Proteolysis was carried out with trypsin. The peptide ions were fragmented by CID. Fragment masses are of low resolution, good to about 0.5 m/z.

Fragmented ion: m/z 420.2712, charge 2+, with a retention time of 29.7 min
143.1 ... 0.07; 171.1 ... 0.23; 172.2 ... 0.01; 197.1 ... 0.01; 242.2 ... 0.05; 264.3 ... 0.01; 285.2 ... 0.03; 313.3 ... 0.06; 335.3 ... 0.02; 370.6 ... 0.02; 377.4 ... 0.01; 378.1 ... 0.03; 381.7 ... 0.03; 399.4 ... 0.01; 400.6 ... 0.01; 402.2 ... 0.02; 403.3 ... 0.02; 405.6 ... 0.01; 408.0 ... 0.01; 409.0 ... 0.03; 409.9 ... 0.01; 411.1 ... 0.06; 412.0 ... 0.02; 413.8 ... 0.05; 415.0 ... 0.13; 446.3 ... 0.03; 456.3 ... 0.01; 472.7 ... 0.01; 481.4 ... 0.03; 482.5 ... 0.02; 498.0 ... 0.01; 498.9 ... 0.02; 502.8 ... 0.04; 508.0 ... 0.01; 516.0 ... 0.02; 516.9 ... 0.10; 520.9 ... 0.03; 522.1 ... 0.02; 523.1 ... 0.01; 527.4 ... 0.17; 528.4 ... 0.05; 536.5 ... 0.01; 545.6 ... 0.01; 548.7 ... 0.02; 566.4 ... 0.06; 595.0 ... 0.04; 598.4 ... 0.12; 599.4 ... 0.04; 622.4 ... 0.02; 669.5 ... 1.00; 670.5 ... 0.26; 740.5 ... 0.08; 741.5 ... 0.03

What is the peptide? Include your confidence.
VAAAPLVAK
ID confidence: 0.99

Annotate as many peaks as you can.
{"y5": 527.4, "y6": 598.4, "y7": 669.5, "y7^2+": 335.3, "y8": 740.5, "b2": 171.1, "b3": 242.2, "b4": 313.3, "b7": 622.4, "a2": 143.1, "a4": 285.2, "y5 isotope": 528.4, "y6 isotope": 599.4, "y7 isotope": 670.5, "y8 isotope": 741.5}

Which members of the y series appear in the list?
y5, y6, y7 and y8.